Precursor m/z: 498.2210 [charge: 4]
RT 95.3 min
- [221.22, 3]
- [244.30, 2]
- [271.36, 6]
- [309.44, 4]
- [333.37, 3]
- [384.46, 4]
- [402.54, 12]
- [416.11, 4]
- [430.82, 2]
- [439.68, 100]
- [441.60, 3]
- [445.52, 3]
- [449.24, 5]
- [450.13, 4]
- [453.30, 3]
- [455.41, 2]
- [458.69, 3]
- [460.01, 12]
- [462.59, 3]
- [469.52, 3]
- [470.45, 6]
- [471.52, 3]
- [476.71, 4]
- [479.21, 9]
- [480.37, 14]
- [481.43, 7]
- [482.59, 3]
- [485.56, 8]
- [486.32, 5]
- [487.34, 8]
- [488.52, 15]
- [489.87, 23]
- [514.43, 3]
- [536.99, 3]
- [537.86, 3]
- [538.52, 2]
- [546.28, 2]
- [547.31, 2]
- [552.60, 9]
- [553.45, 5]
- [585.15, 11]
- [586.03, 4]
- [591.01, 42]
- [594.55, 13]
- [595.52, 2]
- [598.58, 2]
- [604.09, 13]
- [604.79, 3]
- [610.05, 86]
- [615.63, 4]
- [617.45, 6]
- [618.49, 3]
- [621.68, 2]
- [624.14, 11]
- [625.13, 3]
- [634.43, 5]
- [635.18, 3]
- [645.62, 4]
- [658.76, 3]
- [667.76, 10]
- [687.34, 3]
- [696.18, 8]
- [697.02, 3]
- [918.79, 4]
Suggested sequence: YGDNNHSQGVN(deam)WFHWK - probable, 95%
Formula: C91H116N26O26
Calculated mass: 1988.8554 Da
Precursor mass error: -0.3 ppm
Share of listed intensity explained: 35%
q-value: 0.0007
Species: Homo sapiens
Peaks accounted for:
m/z 617.45: y4
m/z 402.54: y5++
m/z 460.01: y6++
m/z 552.60: y13+++
m/z 591.01: y14+++
m/z 610.05: y15+++
m/z 221.22: b2
m/z 487.34: b9++
m/z 594.55: b11++
m/z 618.49: y4 iso1

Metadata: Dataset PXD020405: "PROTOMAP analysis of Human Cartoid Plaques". Sample: Homo sapiens. Digested with trypsin. Spectra were acquired by CID fragmentation. Expect fragment mass errors of up to 0.5 m/z.